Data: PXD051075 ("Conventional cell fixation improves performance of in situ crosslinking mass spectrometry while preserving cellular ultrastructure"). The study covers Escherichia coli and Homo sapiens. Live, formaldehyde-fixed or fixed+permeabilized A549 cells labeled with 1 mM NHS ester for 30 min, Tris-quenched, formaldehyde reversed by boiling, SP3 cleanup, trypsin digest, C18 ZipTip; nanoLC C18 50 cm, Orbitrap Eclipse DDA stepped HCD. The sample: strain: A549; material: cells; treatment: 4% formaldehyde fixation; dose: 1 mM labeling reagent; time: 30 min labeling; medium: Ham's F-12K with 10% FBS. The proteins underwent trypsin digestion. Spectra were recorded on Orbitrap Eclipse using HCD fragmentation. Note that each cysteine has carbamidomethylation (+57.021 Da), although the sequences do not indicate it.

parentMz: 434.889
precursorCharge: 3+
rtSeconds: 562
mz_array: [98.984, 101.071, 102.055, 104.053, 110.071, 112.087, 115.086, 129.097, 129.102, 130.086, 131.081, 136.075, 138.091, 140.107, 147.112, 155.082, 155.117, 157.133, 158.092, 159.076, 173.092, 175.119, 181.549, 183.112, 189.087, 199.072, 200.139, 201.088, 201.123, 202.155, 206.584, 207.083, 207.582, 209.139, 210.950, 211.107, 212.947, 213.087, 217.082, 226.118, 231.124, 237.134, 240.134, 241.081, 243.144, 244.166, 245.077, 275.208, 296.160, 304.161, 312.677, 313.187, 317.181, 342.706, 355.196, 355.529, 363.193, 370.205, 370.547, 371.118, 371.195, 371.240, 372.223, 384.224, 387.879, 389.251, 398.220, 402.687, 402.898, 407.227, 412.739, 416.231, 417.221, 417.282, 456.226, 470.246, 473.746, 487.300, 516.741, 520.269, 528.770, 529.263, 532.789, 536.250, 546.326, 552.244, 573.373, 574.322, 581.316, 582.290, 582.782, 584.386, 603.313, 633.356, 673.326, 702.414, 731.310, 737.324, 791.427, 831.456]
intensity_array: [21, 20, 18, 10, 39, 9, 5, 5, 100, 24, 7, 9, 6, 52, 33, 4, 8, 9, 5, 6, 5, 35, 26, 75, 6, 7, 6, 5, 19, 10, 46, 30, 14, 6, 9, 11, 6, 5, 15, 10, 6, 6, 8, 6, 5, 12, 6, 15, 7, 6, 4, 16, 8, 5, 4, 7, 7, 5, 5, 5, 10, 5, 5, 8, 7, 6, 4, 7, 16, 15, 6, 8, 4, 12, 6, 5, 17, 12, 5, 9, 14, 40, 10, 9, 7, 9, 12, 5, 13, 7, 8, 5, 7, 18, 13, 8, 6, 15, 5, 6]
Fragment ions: 147.11 is y1+ +K, 275.21 is y2+ +K, 389.25 is y3+ +N, 573.37 is y4+ +K[+56.0262], 702.41 is y5+ +E, 831.46 is y6+ +E, 416.23 is y6++, 473.75 is y7++ +D, 129.10 is y1-H2O+, 130.09 is y1-NH3+, 371.24 is y3-H2O+, 372.22 is y3-NH3+, 342.71 is y5-H2O++, 407.23 is y6-H2O++, 528.77 is y8-H2O++, 529.26 is y8-NH3++, 211.11 is b2-H2O+, 102.06 is a1+, 201.12 is a2+, 101.07 is Q immonium
What it could be:
1. EVQDEEK[+56.0262]NKK	0.90
Chemical formula: C54H91N15O22
Theoretical neutral mass: 1301.6463 Da
Matched intensity: 30%
Cleavages seen: 7 of 9
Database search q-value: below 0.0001
Organism: Homo sapiens
Precursor neutral mass: 1301.645 Da
Order not fixed by the main ion series: E1-Q3